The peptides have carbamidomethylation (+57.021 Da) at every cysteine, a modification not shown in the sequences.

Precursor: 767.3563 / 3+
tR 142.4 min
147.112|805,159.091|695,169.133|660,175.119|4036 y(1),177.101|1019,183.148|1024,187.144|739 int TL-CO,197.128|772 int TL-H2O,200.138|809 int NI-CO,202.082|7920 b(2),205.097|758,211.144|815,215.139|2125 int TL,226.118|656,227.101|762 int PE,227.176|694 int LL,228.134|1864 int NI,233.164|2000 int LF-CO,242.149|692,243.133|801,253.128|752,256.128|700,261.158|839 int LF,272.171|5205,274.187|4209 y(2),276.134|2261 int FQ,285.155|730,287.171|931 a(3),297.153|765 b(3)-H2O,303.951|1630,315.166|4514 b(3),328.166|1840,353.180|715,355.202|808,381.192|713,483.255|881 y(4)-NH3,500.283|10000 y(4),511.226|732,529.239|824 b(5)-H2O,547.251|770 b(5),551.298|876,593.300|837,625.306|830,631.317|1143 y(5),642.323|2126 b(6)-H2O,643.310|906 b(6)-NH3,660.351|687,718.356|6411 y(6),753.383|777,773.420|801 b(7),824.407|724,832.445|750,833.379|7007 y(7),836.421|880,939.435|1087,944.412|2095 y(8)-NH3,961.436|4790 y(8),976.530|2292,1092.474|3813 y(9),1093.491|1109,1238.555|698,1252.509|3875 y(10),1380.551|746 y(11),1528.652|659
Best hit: SNIMTLLFQCMQDSMPEVR (confidence 99%)
PTMs: only the fixed ones; Mass error: +0.1 ppm; Intensity explained: 71%; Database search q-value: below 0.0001; From protein: Transportin-2 (TNPO2, O14787); Species: Homo sapiens; Measured neutral mass: 2299.047 Da; Residues whose order the peaks leave open: S1-N2, M4-T5, P16-E17

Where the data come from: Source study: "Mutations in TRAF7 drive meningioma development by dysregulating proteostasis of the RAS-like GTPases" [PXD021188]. Organism(s): Homo sapiens. The proteins underwent trypsin digestion. Instrument | Q Exactive HF.